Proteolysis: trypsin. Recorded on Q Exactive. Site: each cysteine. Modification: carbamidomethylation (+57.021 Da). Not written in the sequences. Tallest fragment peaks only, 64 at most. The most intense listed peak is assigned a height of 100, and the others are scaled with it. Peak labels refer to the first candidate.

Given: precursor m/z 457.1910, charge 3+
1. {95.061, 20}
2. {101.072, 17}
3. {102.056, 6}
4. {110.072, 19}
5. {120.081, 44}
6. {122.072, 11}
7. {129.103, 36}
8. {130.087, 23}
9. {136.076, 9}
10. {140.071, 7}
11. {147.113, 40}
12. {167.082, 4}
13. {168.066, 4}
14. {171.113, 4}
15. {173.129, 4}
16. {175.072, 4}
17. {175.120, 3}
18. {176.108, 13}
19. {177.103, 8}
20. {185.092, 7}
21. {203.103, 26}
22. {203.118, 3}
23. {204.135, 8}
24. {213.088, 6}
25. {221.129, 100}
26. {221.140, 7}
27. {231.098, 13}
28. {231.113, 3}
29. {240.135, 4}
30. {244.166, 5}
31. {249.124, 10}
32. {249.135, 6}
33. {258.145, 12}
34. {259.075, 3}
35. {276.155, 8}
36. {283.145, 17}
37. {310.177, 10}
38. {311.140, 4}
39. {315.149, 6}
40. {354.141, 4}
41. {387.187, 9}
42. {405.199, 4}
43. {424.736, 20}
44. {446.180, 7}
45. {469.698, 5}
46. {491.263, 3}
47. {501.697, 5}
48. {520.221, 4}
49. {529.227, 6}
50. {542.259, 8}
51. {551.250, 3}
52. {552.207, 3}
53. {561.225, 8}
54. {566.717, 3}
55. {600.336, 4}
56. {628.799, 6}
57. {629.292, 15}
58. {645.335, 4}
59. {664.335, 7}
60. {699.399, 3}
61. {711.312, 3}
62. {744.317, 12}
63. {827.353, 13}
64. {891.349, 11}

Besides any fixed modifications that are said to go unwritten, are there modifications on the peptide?
Yes, as follows: oxidation on M5.

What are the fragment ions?
147.113: y1 +K, 276.155: y2 +E, 405.199: y3 +E, 203.103: y3²⁺, 542.259: y4 +H, 629.292: y5 +S, 315.149: y5²⁺, 744.317: y6 +D, 891.349: y7 +M[Oxidation], 446.180: y7²⁺, 561.225: y9²⁺ +TE, 249.124: b2 +TF, 129.103: y1-H2O, 130.087: y1-NH3, 258.145: y2-H2O, 387.187: y3-H2O, 827.353: y7-CH4SO, 501.697: y8-H2O²⁺, 529.227: y9-CH4SO²⁺, 231.113: b2-H2O, 221.129: a2, 213.088: TE-H2O internal, 231.098: TE internal, 354.141: SHE internal, 102.056: immonium E, 110.072: immonium H, 120.081: immonium F

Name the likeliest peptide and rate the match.
TFTEM[Oxidation]DSHEEK (secure)

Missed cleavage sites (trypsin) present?
Zero.

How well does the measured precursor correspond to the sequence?
Since the calculated m/z is 457.1907, the error works out to +0.6 ppm.

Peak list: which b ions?
b2.